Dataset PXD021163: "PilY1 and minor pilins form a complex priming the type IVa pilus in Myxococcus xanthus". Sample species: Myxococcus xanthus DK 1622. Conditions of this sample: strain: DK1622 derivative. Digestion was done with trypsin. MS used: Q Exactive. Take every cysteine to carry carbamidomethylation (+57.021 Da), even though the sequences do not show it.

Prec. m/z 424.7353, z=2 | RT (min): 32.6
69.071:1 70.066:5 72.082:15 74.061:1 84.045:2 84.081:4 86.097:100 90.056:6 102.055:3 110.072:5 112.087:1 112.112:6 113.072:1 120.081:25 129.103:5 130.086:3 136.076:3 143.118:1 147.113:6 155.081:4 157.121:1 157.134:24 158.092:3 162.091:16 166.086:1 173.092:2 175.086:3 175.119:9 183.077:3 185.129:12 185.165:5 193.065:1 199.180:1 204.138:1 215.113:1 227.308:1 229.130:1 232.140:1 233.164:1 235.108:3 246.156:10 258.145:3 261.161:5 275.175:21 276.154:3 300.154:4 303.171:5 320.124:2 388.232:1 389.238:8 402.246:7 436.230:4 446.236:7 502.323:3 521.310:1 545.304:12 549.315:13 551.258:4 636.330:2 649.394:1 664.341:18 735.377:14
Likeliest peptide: LADFGLGR 0.85; alternatively anything else 0.15
Modified residues: none
Explained intensity: 54%
Bonds covered: 6 of 7
Measured neutral mass: 847.456 Da
Order not fixed by the main ion series: G5-L6
Fragment matches: [(175.119, "y1"), (232.140, "y2"), (402.246, "y4"), (549.315, "y5"), (664.341, "y6"), (735.377, "y7"), (185.129, "b2"), (300.154, "b3"), (158.092, "y1-NH3"), (215.113, "y2-NH3"), (157.134, "a2"), (320.124, "internal DFG"), (86.097, "Imm-L/I"), (112.087, "Imm-R-NH3"), (120.081, "Imm-F")]